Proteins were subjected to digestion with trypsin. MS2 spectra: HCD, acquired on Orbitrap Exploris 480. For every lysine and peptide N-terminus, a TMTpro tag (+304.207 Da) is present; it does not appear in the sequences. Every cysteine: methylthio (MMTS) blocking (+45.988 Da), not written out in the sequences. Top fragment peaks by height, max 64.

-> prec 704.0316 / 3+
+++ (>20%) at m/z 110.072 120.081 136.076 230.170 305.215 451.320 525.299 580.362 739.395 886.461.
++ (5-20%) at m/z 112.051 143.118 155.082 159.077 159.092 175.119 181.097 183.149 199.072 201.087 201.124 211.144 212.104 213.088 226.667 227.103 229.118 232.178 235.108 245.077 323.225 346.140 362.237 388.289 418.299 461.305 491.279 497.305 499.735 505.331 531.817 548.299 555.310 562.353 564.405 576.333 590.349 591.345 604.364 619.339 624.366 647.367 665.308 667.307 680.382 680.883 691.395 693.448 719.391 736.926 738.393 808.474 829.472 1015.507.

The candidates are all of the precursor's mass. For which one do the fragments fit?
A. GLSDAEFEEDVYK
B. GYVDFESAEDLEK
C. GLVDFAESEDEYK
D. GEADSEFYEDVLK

B. Series b and y, matched ions: 3 for A, 11 for B, 2 for C and 4 for D.

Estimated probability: 99%
Fragment annotation: 451.320: y1 +K; 580.362: y2 +E; 693.448: y3 +L; 808.474: y4 +D; 548.299: y7^2 +SAE; 362.237: b1 +G; 525.299: b2 +Y; 624.366: b3 +V; 739.395: b4 +D; 886.461: b5 +F; 1015.507: b6 +E; 562.353: y2-H2O; 497.305: a2; 159.077: internal SA; 201.087: internal AE; 201.124: internal DL-CO; 229.118: internal DL; 245.077: internal ED; 120.081: imm F; 136.076: imm Y; 305.215: intact tag